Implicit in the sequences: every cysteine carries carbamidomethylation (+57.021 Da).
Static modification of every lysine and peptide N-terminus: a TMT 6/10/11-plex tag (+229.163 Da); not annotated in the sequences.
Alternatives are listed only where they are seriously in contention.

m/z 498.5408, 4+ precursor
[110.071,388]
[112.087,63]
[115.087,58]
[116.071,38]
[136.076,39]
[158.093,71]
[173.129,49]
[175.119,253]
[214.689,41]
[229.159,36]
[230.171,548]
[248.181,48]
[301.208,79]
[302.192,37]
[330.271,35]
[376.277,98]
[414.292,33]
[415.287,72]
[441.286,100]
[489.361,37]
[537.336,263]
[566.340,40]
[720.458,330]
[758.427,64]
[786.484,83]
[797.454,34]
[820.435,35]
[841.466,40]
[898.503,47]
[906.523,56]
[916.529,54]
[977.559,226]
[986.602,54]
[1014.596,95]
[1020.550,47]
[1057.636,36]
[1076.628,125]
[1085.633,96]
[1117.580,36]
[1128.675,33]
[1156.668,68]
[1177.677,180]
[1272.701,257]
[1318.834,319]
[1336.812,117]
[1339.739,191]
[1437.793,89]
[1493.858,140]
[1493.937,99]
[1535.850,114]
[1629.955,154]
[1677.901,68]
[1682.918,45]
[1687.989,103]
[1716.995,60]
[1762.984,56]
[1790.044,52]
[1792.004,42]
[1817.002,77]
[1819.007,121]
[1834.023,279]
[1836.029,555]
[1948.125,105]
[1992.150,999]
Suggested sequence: ARPPYTVAADKSTR
Probability correct: 99%
Also possible: none
Elemental formula: C82[13C]8H149N23[15N]2O25 | Monoisotopic mass: 1990.1366 Da | Source protein: tRNA endonuclease ANKZF1 (ANKZF1, Q9H8Y5) | Neutral mass: 1990.134 Da | Order not shown by the fragments: P4-Y5, K11-T13
Peak labels: 112.087 (imm. R-NH3) | 136.076 (imm. Y) | 158.093 (y1-NH3) | 175.119 (y1) | 229.159 (b2^2+) | 230.171 (tag ion) | 301.208 (b1) | 537.336 (b3-NH3) | 720.458 (y4) | 797.454 (b5-NH3) | 898.503 (b6-NH3) | 906.523 (y6) | 977.559 (y7) | 986.602 (a7) | 1014.596 (b7) | 1057.636 (a8) | 1076.628 (y8) | 1085.633 (b8) | 1128.675 (a9) | 1156.668 (b9) | 1177.677 (y9) | 1437.793 (y11)

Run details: Taxon: Homo sapiens. The sample: strain: iPSC line with NKX2-1 GFP and SFTPC tdTomato reporters; material: iPSC-derived alveolar epithelial type 2 cells; genotype: doxycycline-inducible KRAS G12D in AAVS1; extract: whole proteome; tmt mix: doxycycline vs vehicle. Proteins were digested with trypsin. Mass spectrometer: Q Exactive HF-X. Multiply charged fragments may be listed at their singly charged m/z, since the data were charge-deconvoluted.